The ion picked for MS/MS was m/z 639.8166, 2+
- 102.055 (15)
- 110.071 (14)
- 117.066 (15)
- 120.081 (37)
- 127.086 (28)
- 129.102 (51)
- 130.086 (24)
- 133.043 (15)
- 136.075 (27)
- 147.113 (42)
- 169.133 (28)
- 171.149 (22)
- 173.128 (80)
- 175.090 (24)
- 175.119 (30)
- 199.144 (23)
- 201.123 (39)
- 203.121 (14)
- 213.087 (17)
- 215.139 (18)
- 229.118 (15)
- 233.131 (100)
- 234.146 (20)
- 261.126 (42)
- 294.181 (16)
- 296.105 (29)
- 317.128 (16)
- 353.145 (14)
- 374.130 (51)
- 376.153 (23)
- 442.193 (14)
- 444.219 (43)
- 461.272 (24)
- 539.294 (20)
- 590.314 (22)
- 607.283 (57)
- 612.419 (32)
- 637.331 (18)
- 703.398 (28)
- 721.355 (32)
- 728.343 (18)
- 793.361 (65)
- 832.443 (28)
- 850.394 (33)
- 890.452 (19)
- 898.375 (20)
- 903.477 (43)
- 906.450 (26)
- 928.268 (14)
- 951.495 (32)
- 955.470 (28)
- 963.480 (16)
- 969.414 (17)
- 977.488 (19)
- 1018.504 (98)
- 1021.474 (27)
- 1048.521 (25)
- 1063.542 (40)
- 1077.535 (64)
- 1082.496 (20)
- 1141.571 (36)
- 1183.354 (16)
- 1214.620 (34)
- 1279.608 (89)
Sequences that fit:
1. M(ox)LDAELENISK - very high, 99%
Mods: oxidation on M1
Mass error: +1.0 ppm
Bond coverage: 8 of 10
Residues the ladder does not order: M1-L2, N8-I9
Marked peaks: imm(E) at 102.06, y(1)-H2O at 129.10, y(1)-NH3 at 130.09, y(1) at 147.11, a(2) at 233.13, y(2) at 234.15, b(2) at 261.13, b(3) at 376.15, y(4) at 461.27, y(5) at 590.31, y(6) at 703.40, y(7) at 832.44, y(8) at 903.48, y(9) at 1018.50

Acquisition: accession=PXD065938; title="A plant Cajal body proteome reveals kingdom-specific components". The sample comes from Nicotiana benthamiana. Sample conditions: material: leaf nuclear fractions and isolated Cajal bodies; extract: fluorescence-activated sorted nuclei and particles, crosslink reversed; method: label-free, Orbitrap Exploris 480, top20 HCD; pooled peak list. Proteins were proteolysed with trypsin. Charge deconvolution was applied to those fragments whose charge was readable.